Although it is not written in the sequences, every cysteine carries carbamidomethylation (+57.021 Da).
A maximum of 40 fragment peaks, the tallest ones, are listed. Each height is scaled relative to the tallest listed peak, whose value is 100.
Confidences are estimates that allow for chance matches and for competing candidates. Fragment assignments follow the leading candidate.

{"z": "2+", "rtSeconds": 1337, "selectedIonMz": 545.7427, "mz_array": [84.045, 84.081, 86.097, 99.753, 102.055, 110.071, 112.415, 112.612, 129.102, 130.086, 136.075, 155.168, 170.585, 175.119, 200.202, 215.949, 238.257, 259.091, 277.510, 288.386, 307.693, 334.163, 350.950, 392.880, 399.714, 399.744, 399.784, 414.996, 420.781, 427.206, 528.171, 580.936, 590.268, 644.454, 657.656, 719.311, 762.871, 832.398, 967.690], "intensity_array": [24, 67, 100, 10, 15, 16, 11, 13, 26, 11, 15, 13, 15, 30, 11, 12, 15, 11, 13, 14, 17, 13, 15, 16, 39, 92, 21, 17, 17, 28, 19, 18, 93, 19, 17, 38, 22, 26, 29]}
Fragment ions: E-H2O immonium = 84.045, L/I immonium = 86.097, a1 = 102.055, H immonium = 110.071, Y immonium = 136.075, y1 = 175.119, b2 = 259.091, y3 = 427.206, y4 = 590.268, y5 = 719.311, y6 = 832.398
Peptide call: EELEYHDR 99%
Mods: none
Calculated mass: 1089.4727 Da
Error: -1.7 ppm
Share of listed intensity explained: 40%
Bonds covered: 5 of 7
Protein match: Zf-CHCC domain-containing protein (A0A3Q0KDC8)

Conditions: The material is from Schistosoma mansoni. The sample: material: esophageal fragment of adult worm; time: adult, 45 days after mouse infection. The peptides come from proteins digested with trypsin. The spectra were recorded on Q Exactive HF.